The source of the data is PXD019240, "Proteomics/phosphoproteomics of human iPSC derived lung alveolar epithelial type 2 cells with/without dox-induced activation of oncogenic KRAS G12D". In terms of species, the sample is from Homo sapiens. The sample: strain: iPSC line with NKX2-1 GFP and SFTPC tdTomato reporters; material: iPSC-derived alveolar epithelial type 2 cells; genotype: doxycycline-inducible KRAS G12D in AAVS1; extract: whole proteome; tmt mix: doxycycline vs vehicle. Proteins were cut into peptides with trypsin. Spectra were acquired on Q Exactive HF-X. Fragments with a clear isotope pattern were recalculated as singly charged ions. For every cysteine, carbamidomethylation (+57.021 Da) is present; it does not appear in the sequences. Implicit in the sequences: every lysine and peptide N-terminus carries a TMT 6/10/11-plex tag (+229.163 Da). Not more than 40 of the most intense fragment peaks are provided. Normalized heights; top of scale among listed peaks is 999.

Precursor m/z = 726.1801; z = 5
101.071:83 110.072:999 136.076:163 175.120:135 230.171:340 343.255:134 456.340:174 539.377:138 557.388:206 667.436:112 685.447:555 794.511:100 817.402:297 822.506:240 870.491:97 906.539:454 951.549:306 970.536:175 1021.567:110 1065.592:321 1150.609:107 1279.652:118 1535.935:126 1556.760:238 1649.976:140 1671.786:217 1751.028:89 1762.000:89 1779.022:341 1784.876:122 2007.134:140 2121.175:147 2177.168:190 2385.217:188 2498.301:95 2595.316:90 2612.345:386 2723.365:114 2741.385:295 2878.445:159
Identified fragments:
* 101.071 = imm(Q)
* 110.072 = imm(H)
* 136.076 = imm(Y)
* 175.120 = y1
* 230.171 = cleaved tag
* 343.255 = b1
* 456.340 = b2
* 539.377 = b3-H2O
* 557.388 = b3
* 667.436 = b4-H2O
* 685.447 = b4
* 794.511 = a5
* 822.506 = b5
* 906.539 = y5-CH4SO
* 951.549 = b6
* 970.536 = y5
* 1021.567 = y6-CH4SO
* 1065.592 = b7
* 1150.609 = y7-CH4SO
* 1279.652 = y8-CH4SO
* 1535.935 = b9
* 1556.760 = y10-CH4SO
* 1649.976 = b10
* 1671.786 = y11-CH4SO
* 1751.028 = a11
* 1762.000 = b11-NH3
* 1779.022 = b11
* 1784.876 = y12-CH4SO
* 2007.134 = b13
* 2121.175 = b14
* 2385.217 = y15-CH4SO
* 2498.301 = y16-CH4SO
* 2612.345 = y17-CH4SO
* 2741.385 = y18-CH4SO
* 2878.445 = y19-CH4SO
Interpretation: LLTQHENIKNEIDNYEEDYQKM(ox)R (near certain)
PTMs: oxidation on M22 | Chemical formula: C149[13C]12H255N38[15N]3O51S | Error: -0.4 ppm | Bonds covered: 14 of 22 | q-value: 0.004 | Protein: Spectrin beta chain, non-erythrocytic 1 (SPTBN1, Q01082) | Order not shown by the fragments: I8-K9, I12-D13, Y15-D18, Y19-M22